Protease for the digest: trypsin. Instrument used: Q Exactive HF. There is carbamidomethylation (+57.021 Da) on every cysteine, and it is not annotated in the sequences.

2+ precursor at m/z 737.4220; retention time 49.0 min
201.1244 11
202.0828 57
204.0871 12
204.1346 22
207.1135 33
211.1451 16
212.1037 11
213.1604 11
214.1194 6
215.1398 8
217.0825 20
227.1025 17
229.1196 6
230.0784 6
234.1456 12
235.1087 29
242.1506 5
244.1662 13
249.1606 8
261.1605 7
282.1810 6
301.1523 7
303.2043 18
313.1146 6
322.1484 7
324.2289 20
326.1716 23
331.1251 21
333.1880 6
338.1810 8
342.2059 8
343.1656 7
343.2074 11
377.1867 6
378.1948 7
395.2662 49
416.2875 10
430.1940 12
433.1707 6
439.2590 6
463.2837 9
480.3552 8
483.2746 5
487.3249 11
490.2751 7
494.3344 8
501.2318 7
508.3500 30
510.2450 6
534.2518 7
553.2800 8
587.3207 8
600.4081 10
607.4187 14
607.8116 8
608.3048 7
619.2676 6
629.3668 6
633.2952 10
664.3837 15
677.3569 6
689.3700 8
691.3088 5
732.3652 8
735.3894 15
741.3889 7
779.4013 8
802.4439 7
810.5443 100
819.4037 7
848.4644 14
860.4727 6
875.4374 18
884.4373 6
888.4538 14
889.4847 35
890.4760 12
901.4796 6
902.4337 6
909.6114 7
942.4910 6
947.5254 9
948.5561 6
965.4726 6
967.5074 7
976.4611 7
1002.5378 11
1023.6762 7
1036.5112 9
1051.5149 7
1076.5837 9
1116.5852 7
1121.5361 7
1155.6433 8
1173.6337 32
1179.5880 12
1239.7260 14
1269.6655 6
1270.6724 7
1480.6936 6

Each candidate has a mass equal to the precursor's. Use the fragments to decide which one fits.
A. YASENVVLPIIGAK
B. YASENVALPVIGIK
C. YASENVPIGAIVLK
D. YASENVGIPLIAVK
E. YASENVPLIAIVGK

YASENVPLIAIVGK (E). Matched b and y ion counts: 5 for A, 5 for B, 6 for C, 5 for D and 9 for E.

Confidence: 99%
Peak labels: 204.1346 is y2; 303.2043 is y3; 416.2875 is y4; 487.3249 is y5; 600.4081 is y6; 810.5443 is y8; 909.6114 is y9; 1239.7260 is y12; 235.1087 is b2; 433.1707 is b4-H2O; 207.1135 is a2; 313.1146 is internal SEN-H2O; 324.2289 is internal PLI; 331.1251 is internal SEN; 395.2662 is internal PLIA; 430.1940 is internal SENV; 508.3500 is internal PLIAI; 607.4187 is internal PLIAIV
Probable second peptide in the scan: SNVPEVLATLTDSK (2+, m/z 737.40): 202.0828 is b2; 234.1456 is y2; 301.1523 is b3; 735.3894 is y7; 1076.5837 is y10; 1173.6337 is y11